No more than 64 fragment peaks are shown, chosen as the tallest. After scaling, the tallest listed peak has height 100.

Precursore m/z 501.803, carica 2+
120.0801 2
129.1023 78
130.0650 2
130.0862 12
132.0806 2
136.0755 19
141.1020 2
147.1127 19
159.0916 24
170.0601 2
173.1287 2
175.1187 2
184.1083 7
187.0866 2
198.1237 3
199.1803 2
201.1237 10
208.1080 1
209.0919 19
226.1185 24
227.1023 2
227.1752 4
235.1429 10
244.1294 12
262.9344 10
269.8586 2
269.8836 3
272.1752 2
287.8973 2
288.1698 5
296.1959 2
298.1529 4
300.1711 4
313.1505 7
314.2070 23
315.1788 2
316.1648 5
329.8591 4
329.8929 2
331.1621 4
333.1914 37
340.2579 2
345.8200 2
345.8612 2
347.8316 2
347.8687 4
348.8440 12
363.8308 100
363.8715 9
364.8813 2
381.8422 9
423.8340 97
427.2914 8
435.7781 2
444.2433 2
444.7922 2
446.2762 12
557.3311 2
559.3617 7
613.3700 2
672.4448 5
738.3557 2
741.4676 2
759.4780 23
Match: DKSIILWK
Confidence in the match: almost certain
Modified residues: none; Share of listed intensity explained: 46%; Bonds covered: 6 of 7; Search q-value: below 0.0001; Order not shown by the fragments: D1-K2
Annotation: y1-H2O at 129.1023; y1-NH3 at 130.0862; y1 at 147.1127; imm W at 159.0916; b2-H2O at 226.1185; b2-NH3 at 227.1023; b2 at 244.1294; internal SII-H2O at 296.1959; b3-H2O at 313.1505; internal SII at 314.2070; y2-NH3 at 316.1648; b3 at 331.1621; y2 at 333.1914; internal IIL at 340.2579; internal SIIL at 427.2914; y7-NH3²⁺ at 435.7781; b4 at 444.2433; y3 at 446.2762; b5 at 557.3311; y4 at 559.3617; y5 at 672.4448; y6-H2O at 741.4676; y6 at 759.4780

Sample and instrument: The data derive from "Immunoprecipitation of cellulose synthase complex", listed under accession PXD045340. Sample from Arabidopsis thaliana. 10-day-old seedlings homogenised in Co-IP buffer; 5 mg protein incubated with GFP-Trap A beads, washed, on-bead trypsin digestion with DTT reduction and iodoacetamide alkylation; LC-MS/MS on Q Exactive; Proteome Discoverer 2.4 search. Sample details: material: seedlings; genotype: expressing LTi6b-GFP; treatment: control bait LTi6b-GFP; time: 10 days old; extract: GFP-Trap immunoprecipitation, on-bead trypsin digest. The digesting enzyme was trypsin. The instrument was Q Exactive, and the fragmentation method was HCD.